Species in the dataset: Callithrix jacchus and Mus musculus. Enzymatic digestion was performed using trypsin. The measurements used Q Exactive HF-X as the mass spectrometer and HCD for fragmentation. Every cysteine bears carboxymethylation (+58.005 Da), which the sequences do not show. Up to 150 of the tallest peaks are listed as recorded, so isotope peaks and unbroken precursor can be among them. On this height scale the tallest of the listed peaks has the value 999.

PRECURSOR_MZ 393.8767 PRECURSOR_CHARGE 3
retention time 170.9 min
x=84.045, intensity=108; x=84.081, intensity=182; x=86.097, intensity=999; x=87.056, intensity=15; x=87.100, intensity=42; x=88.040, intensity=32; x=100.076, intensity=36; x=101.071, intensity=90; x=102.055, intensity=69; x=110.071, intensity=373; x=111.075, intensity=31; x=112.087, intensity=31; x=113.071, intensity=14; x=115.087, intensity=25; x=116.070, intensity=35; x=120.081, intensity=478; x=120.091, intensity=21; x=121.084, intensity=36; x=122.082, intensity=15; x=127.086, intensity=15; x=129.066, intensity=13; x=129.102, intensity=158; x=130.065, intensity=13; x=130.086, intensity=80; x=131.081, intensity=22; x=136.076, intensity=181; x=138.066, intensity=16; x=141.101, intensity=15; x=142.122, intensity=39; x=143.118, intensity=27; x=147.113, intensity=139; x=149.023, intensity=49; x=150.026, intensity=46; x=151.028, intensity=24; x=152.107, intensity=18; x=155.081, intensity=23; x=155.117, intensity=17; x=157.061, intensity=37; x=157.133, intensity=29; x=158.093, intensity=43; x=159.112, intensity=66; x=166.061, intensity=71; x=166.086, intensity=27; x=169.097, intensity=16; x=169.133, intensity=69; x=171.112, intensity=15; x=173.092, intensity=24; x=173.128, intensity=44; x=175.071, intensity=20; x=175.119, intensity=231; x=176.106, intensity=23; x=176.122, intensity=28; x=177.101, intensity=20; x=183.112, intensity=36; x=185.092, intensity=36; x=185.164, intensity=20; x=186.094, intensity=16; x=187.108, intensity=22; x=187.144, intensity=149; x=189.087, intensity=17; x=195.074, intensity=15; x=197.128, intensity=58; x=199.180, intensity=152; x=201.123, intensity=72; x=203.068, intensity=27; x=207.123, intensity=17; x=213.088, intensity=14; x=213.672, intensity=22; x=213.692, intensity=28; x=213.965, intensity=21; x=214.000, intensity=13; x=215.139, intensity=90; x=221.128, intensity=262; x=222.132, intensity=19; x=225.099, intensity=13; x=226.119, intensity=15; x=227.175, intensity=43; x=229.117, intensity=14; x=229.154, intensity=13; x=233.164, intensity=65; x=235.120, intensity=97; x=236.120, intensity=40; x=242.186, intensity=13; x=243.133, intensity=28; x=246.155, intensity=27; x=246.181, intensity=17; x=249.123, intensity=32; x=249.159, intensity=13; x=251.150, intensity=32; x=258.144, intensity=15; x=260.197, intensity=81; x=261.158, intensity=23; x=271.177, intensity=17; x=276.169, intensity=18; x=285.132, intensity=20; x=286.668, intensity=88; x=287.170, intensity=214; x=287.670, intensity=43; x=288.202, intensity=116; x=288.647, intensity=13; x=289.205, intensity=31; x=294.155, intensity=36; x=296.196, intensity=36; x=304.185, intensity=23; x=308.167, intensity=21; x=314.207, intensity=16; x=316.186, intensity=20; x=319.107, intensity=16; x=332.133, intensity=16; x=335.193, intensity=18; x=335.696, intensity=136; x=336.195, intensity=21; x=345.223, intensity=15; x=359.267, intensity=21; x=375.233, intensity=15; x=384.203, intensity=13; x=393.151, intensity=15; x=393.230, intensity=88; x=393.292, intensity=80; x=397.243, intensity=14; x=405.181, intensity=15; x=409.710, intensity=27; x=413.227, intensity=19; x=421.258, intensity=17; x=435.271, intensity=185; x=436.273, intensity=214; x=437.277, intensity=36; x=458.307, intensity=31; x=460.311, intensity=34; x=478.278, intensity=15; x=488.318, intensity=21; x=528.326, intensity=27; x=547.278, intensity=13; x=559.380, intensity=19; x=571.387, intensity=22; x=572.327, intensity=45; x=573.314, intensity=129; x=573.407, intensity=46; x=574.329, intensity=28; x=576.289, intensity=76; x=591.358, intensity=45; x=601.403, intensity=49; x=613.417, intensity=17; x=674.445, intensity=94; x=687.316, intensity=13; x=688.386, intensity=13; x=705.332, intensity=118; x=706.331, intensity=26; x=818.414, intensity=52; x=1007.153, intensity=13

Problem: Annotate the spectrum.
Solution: y1 +R = 175.12 | y2 +T = 276.17 | y3 +H = 413.23 | y4 +Y = 576.29 | y4 2+ = 288.65 | y5 +E = 705.33 | y6 +L = 818.41 | y6 2+ = 409.71 | b2 +TF = 249.12 | y1-NH3 = 158.09 | y5-H2O = 687.32 | a2 = 221.13 | immonium E-H2O = 84.05 | immonium L/I = 86.10 | immonium E = 102.06 | immonium H = 110.07 | immonium R-NH3 = 112.09 | immonium F = 120.08 | immonium Y = 136.08 | immonium L/I M+1 = 87.10 | immonium H M+1 = 111.08 | immonium F M+1 = 121.08 | y1 M+1 = 176.12 | a2 M+1 = 222.13 | y5 M+1 = 706.33

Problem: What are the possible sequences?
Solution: TFLLEYHTR (0.99)

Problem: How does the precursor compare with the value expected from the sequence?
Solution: Error -0.1 ppm vs. calculated m/z 393.8767.

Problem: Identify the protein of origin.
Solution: Sorting nexin (SNX32, F7F0Y1, Callithrix jacchus), residues 212 to 220.

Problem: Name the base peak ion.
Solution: m/z 86.097: immonium L/I, the immonium ion of leucine or isoleucine.